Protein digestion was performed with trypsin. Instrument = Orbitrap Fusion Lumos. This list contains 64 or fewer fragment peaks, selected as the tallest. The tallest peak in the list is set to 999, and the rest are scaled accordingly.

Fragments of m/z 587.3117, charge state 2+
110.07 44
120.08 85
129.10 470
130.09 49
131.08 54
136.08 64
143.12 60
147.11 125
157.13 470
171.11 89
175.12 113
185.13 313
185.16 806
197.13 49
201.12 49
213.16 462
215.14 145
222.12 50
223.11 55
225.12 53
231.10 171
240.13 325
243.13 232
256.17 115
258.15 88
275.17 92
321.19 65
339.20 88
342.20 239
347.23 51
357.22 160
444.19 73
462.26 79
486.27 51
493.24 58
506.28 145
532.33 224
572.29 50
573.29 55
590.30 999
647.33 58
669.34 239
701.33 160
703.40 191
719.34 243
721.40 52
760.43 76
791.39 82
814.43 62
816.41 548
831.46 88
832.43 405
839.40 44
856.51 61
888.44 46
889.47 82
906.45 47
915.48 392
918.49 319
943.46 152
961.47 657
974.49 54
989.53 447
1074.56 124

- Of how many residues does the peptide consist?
  Peptide length = 10 residues.

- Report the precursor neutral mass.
  1172.609 Da. Working: subtract the proton mass 1.00728 from the m/z, then multiply by 2.

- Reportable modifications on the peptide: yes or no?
  The answer is no.

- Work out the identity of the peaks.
  y1 = 147.11; y2 = 275.17; y4 = 493.24; y5 = 590.30; y6 = 719.34; y7 = 832.43; y8 = 961.47; y9 = 1074.56; b2 = 213.16; b3 = 342.20; y1-H2O = 129.10; y1-NH3 = 130.09; y2-NH3 = 258.15; y5-H2O = 572.29; y6-H2O = 701.33; y8-H2O = 943.46; a2 = 185.16; internal LE-CO = 215.14; internal LE-H2O = 225.12; internal LE = 243.13; internal PSMQ = 444.19

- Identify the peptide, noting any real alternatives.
  VLELEPSMQK, probability 99%